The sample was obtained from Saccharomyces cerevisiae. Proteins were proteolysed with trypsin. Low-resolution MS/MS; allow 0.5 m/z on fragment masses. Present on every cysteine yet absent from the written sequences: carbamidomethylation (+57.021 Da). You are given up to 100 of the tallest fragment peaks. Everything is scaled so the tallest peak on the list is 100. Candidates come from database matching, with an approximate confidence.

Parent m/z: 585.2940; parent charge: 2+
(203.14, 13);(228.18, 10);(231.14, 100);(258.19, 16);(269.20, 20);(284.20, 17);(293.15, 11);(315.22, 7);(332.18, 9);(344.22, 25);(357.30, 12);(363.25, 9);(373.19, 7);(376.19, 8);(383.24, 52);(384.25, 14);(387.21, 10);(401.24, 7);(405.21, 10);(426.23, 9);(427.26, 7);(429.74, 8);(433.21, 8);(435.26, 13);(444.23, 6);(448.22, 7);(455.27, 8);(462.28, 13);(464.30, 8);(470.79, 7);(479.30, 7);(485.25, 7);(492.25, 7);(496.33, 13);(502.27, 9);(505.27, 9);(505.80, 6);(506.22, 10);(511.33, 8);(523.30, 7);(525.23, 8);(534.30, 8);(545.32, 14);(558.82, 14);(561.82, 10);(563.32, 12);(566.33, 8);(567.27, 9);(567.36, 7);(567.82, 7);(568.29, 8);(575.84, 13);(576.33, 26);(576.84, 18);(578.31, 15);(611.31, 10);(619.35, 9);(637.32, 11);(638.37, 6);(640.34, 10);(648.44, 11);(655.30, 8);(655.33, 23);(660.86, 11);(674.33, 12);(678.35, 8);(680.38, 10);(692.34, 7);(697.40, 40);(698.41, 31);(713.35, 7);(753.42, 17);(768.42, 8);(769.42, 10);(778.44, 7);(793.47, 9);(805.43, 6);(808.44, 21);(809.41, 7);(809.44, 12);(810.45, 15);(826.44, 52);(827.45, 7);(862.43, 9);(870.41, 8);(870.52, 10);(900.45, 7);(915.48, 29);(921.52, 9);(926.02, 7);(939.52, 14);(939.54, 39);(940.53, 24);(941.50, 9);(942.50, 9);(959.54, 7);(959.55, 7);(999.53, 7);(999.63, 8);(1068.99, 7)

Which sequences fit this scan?
TEIENSINHL (confident)

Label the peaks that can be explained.
203.14 (a_2+) | 231.14 (b_2+) | 269.20 (y_2+) | 344.22 (b_3+) | 383.24 (y_3+) | 384.25 (y_3+ isotope) | 455.27 (b_4-H2O+) | 479.30 (y_4-NH3+) | 496.33 (y_4+) | 566.33 (y_5-NH3+) | 576.33 (parent-H2O++) | 674.33 (b_6+) | 680.38 (y_6-NH3+) | 697.40 (y_6+) | 769.42 (b_7-H2O+) | 808.44 (y_7-H2O+) | 826.44 (y_7+) | 827.45 (y_7+ isotope) | 921.52 (y_8-H2O+) | 939.54 (y_8+) | 940.53 (y_8+ isotope)

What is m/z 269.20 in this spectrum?
For m/z 269.20, the assignment is y_2+: the last 2 residues (HL), charge 1+.